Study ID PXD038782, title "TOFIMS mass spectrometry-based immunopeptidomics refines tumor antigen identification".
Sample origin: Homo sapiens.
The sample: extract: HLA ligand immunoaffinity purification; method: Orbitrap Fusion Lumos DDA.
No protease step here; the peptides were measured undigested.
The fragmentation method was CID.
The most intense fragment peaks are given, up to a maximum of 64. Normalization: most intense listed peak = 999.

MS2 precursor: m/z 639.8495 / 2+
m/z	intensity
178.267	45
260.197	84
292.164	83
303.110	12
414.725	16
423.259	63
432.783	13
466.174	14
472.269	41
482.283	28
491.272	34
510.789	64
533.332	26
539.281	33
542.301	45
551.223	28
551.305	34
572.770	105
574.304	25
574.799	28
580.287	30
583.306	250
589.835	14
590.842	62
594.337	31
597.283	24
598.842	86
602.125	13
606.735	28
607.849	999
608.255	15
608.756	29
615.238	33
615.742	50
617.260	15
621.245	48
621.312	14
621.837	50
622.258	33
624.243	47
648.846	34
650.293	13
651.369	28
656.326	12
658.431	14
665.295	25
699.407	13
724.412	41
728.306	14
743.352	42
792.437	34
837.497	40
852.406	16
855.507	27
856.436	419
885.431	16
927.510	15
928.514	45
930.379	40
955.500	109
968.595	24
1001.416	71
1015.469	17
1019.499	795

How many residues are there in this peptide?
Number of residues: 9.

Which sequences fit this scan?
- M[+15.9949]YIRYLYKL | high

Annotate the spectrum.
260.197 y2, 423.259 y3, 574.304 b8^2+, 580.287 b4, 607.849 parent-64^2+, 699.407 y5, 743.352 b5, 792.437 b6-64, 855.507 y6, 856.436 b6, 955.500 b7-64, 968.595 y7, 1019.499 b7

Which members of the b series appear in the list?
b4, b5, b6, b7 and b8.

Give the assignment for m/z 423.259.
Peak m/z 423.259 -> y3: the last 3 residues (YKL), charge 1+.